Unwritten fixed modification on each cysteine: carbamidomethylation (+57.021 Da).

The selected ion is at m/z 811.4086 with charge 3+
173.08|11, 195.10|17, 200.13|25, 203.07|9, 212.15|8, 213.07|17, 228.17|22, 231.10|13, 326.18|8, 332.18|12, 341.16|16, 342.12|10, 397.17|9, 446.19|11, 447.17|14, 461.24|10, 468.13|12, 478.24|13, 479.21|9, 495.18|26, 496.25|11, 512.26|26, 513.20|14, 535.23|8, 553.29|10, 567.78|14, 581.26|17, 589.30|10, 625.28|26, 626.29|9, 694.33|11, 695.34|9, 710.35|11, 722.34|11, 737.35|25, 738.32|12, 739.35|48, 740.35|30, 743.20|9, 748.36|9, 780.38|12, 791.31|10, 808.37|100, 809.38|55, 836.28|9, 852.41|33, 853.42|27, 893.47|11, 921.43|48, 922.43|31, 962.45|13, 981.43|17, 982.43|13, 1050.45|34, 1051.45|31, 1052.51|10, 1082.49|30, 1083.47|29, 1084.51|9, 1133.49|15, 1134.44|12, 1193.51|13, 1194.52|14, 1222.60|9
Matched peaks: 512.26: y3 | 625.28: y4 | 739.35: y5 | 852.41: y6 | 981.43: y7 | 1082.49: y8 | 228.17: b2 | 341.16: b3 | 478.24: b4 | 535.23: b5 | 737.35: b7 | 808.37: b8 | 921.43: b9 | 1050.45: b10 | 1222.60: b12 | 495.18: y3-NH3 | 722.34: y5-NH3 | 1193.51: y9-NH3 | 1133.49: b11-H2O | 200.13: a2 | 780.38: a8 | 893.47: a9 | 461.24: b4-NH3 or b9(2+) | 791.31: b8-NH3 or b15(2+) | 496.25: y3-NH3 M+1 | 626.29: y4 M+1 | 738.32: b7 M+1 | 809.38: b8 M+1 | 922.43: b9 M+1 | 982.43: y7 M+1 | 1134.44: b11-H2O M+1
Assignment: NLIHGSDAIETAQTEINLW(+31.99)FK
Estimated probability: 75%
Neutral mass: 2431.204 Da

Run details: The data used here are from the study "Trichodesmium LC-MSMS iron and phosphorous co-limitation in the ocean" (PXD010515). The sample is from Trichodesmium erythraeum IMS101. Recorded for this sample: strain: IMS101. The proteins were cleaved with trypsin. Recorded on Orbitrap Fusion. Fragment tolerance: 0.5 m/z.